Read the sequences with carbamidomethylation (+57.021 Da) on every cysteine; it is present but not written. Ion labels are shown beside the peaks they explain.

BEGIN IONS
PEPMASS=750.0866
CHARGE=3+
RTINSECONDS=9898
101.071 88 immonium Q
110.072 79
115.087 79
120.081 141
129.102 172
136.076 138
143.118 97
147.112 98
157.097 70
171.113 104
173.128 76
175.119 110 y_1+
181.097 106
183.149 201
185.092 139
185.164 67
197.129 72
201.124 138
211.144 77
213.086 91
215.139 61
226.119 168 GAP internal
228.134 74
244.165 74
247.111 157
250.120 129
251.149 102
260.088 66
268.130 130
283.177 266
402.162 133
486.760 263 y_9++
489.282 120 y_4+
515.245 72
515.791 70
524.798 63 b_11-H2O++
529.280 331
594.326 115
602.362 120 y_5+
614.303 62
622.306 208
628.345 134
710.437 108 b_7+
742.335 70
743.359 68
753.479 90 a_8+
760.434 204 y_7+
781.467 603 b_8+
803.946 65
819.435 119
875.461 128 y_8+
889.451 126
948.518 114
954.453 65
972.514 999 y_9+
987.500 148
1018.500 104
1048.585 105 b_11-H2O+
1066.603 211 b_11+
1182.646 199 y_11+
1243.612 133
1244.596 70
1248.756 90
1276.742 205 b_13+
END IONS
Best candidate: RLAAQLGAPTSPIPDSAIVNTR (prob. 90%)
Monoisotopic mass: 2247.2335 Da
Matched intensity: 42%
Bond coverage: 9 of 21
Organism: Homo sapiens

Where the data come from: The material is from Homo sapiens. The sample: material: cell line; strain: SKOV3IP1. Digestion enzyme: trypsin. Which fragmentation method? HCD.